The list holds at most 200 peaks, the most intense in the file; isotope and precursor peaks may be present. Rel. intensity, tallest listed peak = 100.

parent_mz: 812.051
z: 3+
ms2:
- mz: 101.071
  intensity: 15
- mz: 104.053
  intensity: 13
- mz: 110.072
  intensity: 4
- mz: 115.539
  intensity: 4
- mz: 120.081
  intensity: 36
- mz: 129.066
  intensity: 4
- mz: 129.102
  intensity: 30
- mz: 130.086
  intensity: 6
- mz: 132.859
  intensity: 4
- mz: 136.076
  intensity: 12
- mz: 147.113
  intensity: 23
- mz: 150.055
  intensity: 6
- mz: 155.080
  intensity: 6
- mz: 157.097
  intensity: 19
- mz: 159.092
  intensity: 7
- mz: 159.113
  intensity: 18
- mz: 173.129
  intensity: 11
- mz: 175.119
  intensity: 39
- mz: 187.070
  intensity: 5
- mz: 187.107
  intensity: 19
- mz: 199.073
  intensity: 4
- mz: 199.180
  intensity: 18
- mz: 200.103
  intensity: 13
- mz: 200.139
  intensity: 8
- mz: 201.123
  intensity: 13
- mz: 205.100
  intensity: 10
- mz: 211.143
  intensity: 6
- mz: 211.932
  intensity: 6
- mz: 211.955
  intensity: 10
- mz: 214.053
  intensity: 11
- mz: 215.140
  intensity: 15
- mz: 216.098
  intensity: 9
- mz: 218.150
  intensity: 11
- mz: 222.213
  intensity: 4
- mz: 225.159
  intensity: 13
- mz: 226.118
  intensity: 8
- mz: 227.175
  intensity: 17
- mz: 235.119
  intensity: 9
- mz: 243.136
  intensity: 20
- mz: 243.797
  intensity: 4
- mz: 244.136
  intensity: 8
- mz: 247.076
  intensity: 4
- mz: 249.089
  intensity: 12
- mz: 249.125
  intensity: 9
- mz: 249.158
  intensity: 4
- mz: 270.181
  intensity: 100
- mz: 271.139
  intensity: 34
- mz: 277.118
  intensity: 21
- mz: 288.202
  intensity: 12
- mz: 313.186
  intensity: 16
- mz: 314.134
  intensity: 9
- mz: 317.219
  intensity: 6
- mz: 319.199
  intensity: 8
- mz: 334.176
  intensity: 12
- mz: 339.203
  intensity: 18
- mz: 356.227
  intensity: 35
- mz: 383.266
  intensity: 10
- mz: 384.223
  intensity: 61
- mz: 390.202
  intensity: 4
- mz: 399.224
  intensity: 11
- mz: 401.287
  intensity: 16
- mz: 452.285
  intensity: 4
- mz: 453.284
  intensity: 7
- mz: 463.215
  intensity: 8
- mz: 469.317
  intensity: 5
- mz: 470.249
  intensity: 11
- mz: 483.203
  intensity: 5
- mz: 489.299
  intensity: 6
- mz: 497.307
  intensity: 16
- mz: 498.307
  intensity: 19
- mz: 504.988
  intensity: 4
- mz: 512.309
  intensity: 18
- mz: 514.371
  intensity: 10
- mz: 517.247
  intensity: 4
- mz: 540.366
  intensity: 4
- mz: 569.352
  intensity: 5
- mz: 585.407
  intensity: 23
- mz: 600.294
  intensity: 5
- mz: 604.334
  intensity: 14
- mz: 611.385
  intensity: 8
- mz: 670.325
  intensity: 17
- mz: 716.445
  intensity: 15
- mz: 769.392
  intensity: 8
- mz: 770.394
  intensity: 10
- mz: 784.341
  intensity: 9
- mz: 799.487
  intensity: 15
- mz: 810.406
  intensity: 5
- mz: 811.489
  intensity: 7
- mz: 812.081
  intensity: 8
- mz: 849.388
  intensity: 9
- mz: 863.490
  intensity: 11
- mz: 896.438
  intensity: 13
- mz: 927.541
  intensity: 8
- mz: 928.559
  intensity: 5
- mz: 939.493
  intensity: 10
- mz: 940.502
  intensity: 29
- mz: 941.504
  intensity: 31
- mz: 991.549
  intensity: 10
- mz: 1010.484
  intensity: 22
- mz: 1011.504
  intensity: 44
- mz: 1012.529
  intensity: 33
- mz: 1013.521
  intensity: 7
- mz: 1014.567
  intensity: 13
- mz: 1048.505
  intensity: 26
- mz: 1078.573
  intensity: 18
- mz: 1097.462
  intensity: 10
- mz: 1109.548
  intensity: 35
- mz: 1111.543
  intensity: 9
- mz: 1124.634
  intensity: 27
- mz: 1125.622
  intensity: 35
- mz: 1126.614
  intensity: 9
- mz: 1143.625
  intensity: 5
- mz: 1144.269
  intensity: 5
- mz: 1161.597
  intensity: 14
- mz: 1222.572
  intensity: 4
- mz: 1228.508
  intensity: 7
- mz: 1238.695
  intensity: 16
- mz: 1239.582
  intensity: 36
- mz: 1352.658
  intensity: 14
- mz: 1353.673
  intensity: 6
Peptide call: TM(ox)PHPGFPTDMQSQM(ox)MALLLR
P(correct): 0.95
Mods: oxidation on M2 and oxidation on M15; Matched intensity: 17%; Backbone bonds with an ion: 14 of 20; Protein match: UDP-N-acetylglucosamine 1-carboxyvinyltransferase 1 (murAA, P70965); Position in protein: 297-317; Precursor neutral mass: 2433.131 Da; Order not fixed by the main ion series: T1-M2, P3-H4, P5-F7, P8-D10
Annotation: 101.071: imm(Q), 104.053: imm(M), 110.072: imm(H), 120.081: imm(F), 175.119: y1, 249.089: b2, 288.202: y2, 401.287: y3, 483.203: b4, 514.371: y4, 585.407: y5, 716.445: y6, 784.341: b7, 799.487: y7-CH4SO, 863.490: y7, 927.541: y8-CH4SO, 991.549: y8, 1078.573: y9, 1097.462: b10, 1228.508: b11

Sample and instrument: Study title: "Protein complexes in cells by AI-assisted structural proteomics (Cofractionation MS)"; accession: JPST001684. The sample was sourced from Bacillus subtilis subsp. subtilis str. 168. Experimental condition: strain: 168. Digest: trypsin. Instrument: Q Exactive.